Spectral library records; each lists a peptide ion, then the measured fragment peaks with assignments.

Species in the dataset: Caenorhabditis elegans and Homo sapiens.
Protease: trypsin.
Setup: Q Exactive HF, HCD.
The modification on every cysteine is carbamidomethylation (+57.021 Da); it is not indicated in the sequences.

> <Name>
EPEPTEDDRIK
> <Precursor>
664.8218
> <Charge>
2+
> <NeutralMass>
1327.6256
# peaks
99.0921;8.2 | 100.0761;9.0 | 100.0870;8.1 | 101.0715;20.9 | 102.0555;86.7 "a1" |
110.0717;45.3 | 115.0869;10.4 | 116.0709;12.0 | 116.0820;12.0 | 120.0807;14.9 |
128.0716;9.3 | 128.0816;11.5 | 129.0661;9.2 | 129.1025;72.0 "y1-H2O" | 130.0499;7.5 |
130.0864;39.8 "y1-NH3" | 136.0757;23.7 | 141.0657;8.9 | 143.1183;9.1 | 147.1129;74.2 "y1" |
157.0607;7.7 | 157.0972;17.3 | 157.1340;7.2 | 158.0923;8.0 | 159.0766;8.0 |
159.0999;12.2 | 166.0525;10.4 | 171.1129;35.8 | 173.0914;9.6 | 173.1286;15.2 |
175.1191;46.1 | 181.0972;63.9 | 183.1488;11.6 | 185.0923;20.1 | 186.1236;8.1 |
189.0867;8.1 | 195.0764;7.1 | 197.1288;10.7 | 199.0716;8.2 | 199.1077;53.2 "a2" |
200.1037;8.0 | 200.1398;10.9 | 201.0856;8.4 | 201.1233;17.5 | 202.1068;10.9 |
204.1339;8.2 | 209.0914;69.9 "b2-H2O" | 210.0575;15.0 | 211.1446;11.4 | 213.0865;13.2 |
216.0983;11.1 | 217.0817;12.5 | 223.1079;11.4 | 226.1184;11.4 | 227.1019;29.2 "b2" |
228.1344;19.2 | 234.1452;7.3 | 240.0975;9.7 | 242.1141;7.1 | 242.1498;9.6 |
244.1290;8.8 | 249.0914;14.9 | 258.1432;9.5 | 260.1964;11.7 "y2" | 261.1561;7.3 |
288.2036;19.1 | 292.1297;11.8 | 310.1397;16.8 | 338.1355;39.2 "b3-H2O" | 402.2136;36.0 |
416.2957;26.0 "y3" | 443.1783;8.4 "int PTED" | 478.2452;15.2 "y8-H2O^2+" | 487.2509;100.0 "y8^2+" | 514.2990;7.5 "y4-NH3" |
518.2329;7.2 | 531.3293;35.9 "y4" | 536.2396;9.0 "b5-H2O" | 542.7639;30.1 "y9-H2O^2+" | 554.7683;7.1 |
614.3085;7.6 | 632.3188;8.7 | 646.3568;49.3 "y5" | 646.8107;18.7 | 647.3248;16.3 |
655.8152;99.2 "precursor-H2O^2+" | 659.0097;8.5 | 714.3094;8.4 "int PTEDDR" | 733.3868;8.2 | 757.3831;12.2 "y6-H2O" |
775.3928;35.3 "y6" | 845.4091;10.7 | 876.4407;35.9 "y7" | 886.4246;10.4 | 929.4233;8.3 |
955.4777;10.8 "y8-H2O" | 973.4984;98.4 "y8" | 1011.4676;8.2 | 1084.5308;10.6 "y9-H2O" | 1102.5234;19.3 "y9"
Assignment confidence: 99%

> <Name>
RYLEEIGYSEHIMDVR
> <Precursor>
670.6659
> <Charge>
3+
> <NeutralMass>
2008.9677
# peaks
143.1179;9.2 | 147.1128;35.8 | 155.0815;5.0 | 158.0927;6.4 "y1-NH3" | 159.0776;4.2 |
159.0919;13.5 | 169.0974;6.0 | 169.1334;5.7 | 171.1127;6.0 | 173.0924;4.2 |
173.1288;16.0 | 175.1191;28.7 "y1" | 183.1128;5.2 | 183.1496;7.3 | 185.0925;6.1 |
185.1654;5.9 | 187.1066;4.9 | 187.1440;8.8 | 197.1288;6.6 | 199.0714;4.6 |
199.1805;21.8 | 200.1396;6.4 | 201.1240;20.2 | 207.1129;5.4 | 213.0871;6.6 |
215.1390;35.3 | 217.0815;5.5 | 223.1546;4.3 | 227.1030;5.2 | 227.1749;11.8 |
228.1342;4.4 | 229.1180;6.1 | 242.1507;7.7 | 243.1332;17.9 | 244.1653;11.6 |
249.1599;13.8 | 251.1505;6.1 | 253.0920;4.6 | 258.1092;5.0 | 258.1443;5.4 |
260.1978;18.7 | 261.1559;5.6 | 269.1107;13.8 | 274.1872;100.0 "y2" | 276.1577;4.4 |
277.1543;7.6 | 288.2025;4.5 | 297.1064;16.6 | 325.1864;4.8 | 359.6807;4.5 |
366.1760;6.2 | 385.7018;7.3 "y6^2+" | 411.1490;50.7 | 411.2389;4.3 | 416.2155;8.2 |
486.2913;10.1 | 497.2166;5.6 "int HIMD" | 500.3112;7.5 | 520.2562;12.1 "y4" | 524.3249;4.5 |
540.2325;8.9 | 548.7825;6.5 | 562.2962;6.7 "b4" | 568.3463;4.4 | 603.3359;4.3 |
626.3271;5.1 | 633.3425;20.2 "y5" | 639.3887;4.7 | 653.3032;4.8 | 658.5912;4.3 |
675.3301;6.7 | 689.3255;15.9 "b11^2+" | 691.3452;21.0 "b5" | 703.3679;6.9 | 718.3766;4.5 |
744.3730;6.3 | 765.3572;4.7 | 766.3934;5.0 | 770.3997;12.6 "y6" | 804.4185;9.4 "b6" |
845.4749;4.7 | 861.4521;18.6 "b7" | 868.8993;10.2 "b14^2+" | 869.4020;12.2 "b14^2+ iso1" | 881.4205;5.7 "y7-H2O" |
899.4420;5.3 "y7" | 931.4729;9.2 | 982.4826;6.0 | 986.4844;14.7 "y8" | 987.4676;4.6 |
996.5125;8.5 "a8" | 1014.4460;4.6 | 1024.5074;7.2 "b8" | 1063.5697;4.6 | 1097.5034;19.0 |
1111.5400;4.3 "b9" | 1114.5549;4.6 | 1212.5837;9.3 "a10" | 1226.5515;7.0 | 1240.5876;22.6 "b10"
Assignment confidence: 99%

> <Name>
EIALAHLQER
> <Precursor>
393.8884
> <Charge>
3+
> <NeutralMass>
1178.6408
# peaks
84.0450;15.8 "imm E-H2O" | 84.0814;21.8 | 86.0971;100.0 "imm L/I" | 88.0399;12.0 | 90.0556;3.8 |
100.0761;6.6 | 101.0715;19.0 "imm Q" | 102.0555;11.6 "a1" | 110.0717;30.4 "imm H" | 112.0875;4.0 "imm R-NH3" |
115.0870;3.3 | 116.0708;4.5 | 120.0812;18.6 | 127.0868;3.1 | 128.0711;3.0 |
128.0818;17.5 | 129.0660;9.9 | 129.1025;33.3 | 130.0652;9.9 | 130.0865;31.6 |
132.0811;14.7 | 136.0759;13.8 | 141.0661;3.1 | 141.1024;4.4 | 143.0452;17.7 |
143.0818;3.5 | 143.1177;9.0 | 147.1128;50.5 | 152.0708;3.6 | 155.0816;3.3 |
157.1337;18.1 | 158.0941;3.9 "y1-NH3" | 159.0920;5.9 | 161.0926;2.9 | 169.0973;5.3 |
169.1340;4.1 | 170.0601;5.6 | 171.1123;4.8 | 173.0927;5.7 | 173.1288;6.7 |
175.1190;25.8 "y1" | 181.1088;2.8 | 183.1130;5.5 | 183.1492;11.8 | 185.1286;14.0 |
185.1655;3.5 | 187.0872;12.3 | 187.1081;6.5 | 187.1443;22.8 | 191.1030;7.8 |
197.1287;26.6 | 199.1805;9.0 | 200.1398;3.8 | 201.1240;9.4 | 207.1124;4.2 |
208.1086;8.3 | 209.1033;5.3 | 211.1443;8.9 | 215.1024;4.4 | 215.1392;12.6 "a2" |
223.1566;4.7 | 229.1198;3.3 | 239.0821;2.8 | 242.1491;4.1 | 244.1662;3.6 |
251.1511;4.5 | 256.1093;4.7 | 260.1970;17.6 | 274.1187;48.2 | 284.1024;10.2 |
288.2034;2.8 | 302.1129;10.9 | 313.1883;3.4 | 322.1871;3.8 "int LAH" | 339.2034;6.2 |
341.6848;18.0 "y5^2+" | 357.2510;25.5 | 376.1942;4.1 | 377.2044;11.2 "y6^2+" | 385.2174;2.8 |
387.2725;4.3 | 432.2191;5.4 "y3" | 433.7458;2.8 "y7^2+" | 467.2981;16.7 | 468.2831;33.0 |
469.2780;8.2 | 470.3116;4.2 | 485.3074;3.0 | 498.3059;8.3 | 545.3042;15.7 "y4" |
561.3074;5.6 | 569.3805;6.2 | 572.3765;4.0 | 573.3354;13.2 | 597.3720;8.1 |
599.3541;3.8 | 674.3810;3.3 | 682.3651;6.1 "y5" | 687.4099;6.0 | 753.3974;6.3 "y6"
Assignment confidence: 99%